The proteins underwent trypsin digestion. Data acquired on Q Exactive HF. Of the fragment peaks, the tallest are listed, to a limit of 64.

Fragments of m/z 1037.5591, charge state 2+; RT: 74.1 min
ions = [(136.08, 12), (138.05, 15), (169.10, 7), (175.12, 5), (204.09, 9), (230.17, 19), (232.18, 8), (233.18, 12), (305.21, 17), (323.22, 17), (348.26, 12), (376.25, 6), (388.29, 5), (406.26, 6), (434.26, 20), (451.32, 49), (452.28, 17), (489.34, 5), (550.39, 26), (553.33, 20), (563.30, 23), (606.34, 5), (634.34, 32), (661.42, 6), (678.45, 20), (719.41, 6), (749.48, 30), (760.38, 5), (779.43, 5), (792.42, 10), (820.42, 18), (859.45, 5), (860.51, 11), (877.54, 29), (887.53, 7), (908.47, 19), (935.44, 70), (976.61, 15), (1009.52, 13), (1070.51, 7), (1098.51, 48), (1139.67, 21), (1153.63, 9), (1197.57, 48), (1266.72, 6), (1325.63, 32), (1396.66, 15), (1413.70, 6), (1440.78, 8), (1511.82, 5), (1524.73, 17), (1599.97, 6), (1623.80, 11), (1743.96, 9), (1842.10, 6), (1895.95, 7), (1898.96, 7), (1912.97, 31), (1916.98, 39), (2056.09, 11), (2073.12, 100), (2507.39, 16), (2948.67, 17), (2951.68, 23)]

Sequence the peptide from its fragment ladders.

Since the precursor at m/z 1037.5591 has charge 2+, its neutral mass is 2073.104 Da.

The y-ion series, read from the C-terminus, with a start of 19.018 (water plus a proton):
y1 451.32: +432.30 = K(+304.21)
y2 550.39: +99.07 = V
y3 678.45: +128.06 = Q
y4 749.48: +71.03 = A
y5 877.54: +128.06 = Q
y6 976.61: +99.07 = V
y7 1139.67: +163.06 = Y
y9 1440.78: +301.11 = a gap (could be D + W, in either order)
y10 1511.82: +71.04 = A
From the final y ion to the full peptide (MH+): 562.29 = maybe E + E, after taking off the terminal +304.21

b ladder from the N-terminus, baseline proton = 1.007:
b1 434.26: +433.25 = E with the terminal +304.21
b2 563.30: +129.04 = E
b3 634.34: +71.04 = A
b4 820.42: +186.08 = W
b5 935.44: +115.02 = D
b6 1098.51: +163.07 = Y
b7 1197.57: +99.06 = V
b8 1325.63: +128.06 = Q
b9 1396.66: +71.03 = A
b10 1524.73: +128.07 = Q
b11 1623.80: +99.07 = V
Beyond the last b ion, up to the whole peptide (MH+, less water): 432.30 = K(+304.21)

Answer: the peptide is (tmtpro)-EEAWDYVQAQVK(tmtpro), with calculated mass 2073.103 Da.

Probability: 99%
Fragment assignments:
136.08  imm(Y)
305.21  intact tag
406.26  a1+
434.26  b1+
451.32  y1+
550.39  y2+
563.30  b2+
606.34  a3+
634.34  b3+
661.42  y3-NH3+
678.45  y3+
749.48  y4+
792.42  a4+
820.42  b4+
860.51  y5-NH3+
877.54  y5+
935.44  b5+
976.61  y6+
1070.51  a6+
1098.51  b6+
1139.67  y7+
1197.57  b7+
1325.63  b8+
1396.66  b9+
1440.78  y9+
1511.82  y10+
1524.73  b10+
1623.80  b11+